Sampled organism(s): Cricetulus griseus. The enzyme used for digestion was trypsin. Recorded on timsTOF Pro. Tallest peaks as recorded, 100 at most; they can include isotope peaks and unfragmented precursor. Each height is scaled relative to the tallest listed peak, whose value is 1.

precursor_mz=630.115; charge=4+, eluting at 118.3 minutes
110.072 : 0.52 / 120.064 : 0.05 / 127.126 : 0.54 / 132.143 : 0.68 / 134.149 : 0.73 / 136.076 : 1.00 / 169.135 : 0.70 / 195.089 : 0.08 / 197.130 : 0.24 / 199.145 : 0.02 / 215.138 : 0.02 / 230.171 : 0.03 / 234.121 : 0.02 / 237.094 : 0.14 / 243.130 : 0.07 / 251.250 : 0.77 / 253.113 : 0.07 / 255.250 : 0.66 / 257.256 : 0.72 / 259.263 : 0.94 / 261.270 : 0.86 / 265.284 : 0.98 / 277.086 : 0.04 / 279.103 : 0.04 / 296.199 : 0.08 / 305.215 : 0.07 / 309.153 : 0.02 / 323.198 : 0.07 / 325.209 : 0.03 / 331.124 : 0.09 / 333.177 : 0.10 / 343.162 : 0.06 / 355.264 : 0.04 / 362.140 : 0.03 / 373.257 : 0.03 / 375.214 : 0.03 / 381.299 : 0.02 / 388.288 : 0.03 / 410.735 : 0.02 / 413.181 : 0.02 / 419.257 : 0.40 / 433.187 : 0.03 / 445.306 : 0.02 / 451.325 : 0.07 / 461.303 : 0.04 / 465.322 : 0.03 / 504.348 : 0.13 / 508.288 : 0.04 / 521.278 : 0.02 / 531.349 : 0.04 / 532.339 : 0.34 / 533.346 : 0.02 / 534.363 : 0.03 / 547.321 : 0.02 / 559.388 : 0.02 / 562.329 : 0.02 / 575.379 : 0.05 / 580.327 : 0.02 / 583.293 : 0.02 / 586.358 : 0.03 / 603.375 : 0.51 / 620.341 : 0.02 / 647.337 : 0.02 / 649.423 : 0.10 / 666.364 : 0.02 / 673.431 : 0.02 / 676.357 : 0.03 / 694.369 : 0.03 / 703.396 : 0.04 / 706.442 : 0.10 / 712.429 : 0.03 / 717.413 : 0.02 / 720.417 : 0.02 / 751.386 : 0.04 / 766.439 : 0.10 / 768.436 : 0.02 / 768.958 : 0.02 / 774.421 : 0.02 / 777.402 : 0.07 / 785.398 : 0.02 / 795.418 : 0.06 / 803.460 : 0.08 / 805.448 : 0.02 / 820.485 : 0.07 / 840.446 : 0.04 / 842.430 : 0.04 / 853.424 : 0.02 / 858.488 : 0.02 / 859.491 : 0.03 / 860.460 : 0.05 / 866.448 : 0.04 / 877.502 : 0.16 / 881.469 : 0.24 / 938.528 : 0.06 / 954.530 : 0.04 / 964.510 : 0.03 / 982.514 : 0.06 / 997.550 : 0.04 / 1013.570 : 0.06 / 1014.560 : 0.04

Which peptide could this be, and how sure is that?
[+304.2071]-NLAYDTLPVVIHGNGPTK[+304.2071]
Confidence: 99%

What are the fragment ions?
imm(H)	110.072
reporter ion	127.126
reporter ion	132.143
reporter ion	134.149
imm(Y)	136.076
intact tag	305.215
y3²⁺	325.209
b1	419.257
y1	451.325
a2	504.348
b2	532.339
b2 M+1	533.346
y2-H2O	534.363
a3	575.379
b3-NH3	586.358
b3	603.375
y3	649.423
y11-NH3²⁺	703.396
y4	706.442
b4	766.439
y5-NH3	803.460
y5	820.485
y6-H2O	859.491
y6	877.502
b5	881.469
b6-H2O	964.510
b6	982.514
y7-NH3	997.550
y7	1014.560

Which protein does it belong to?
Procollagen-lysine,2-oxoglutarate 5-dioxygenase 1 (H671_2g5902, A0A061II70), residues 86 to 103 (other genes whose proteins hold it: 2).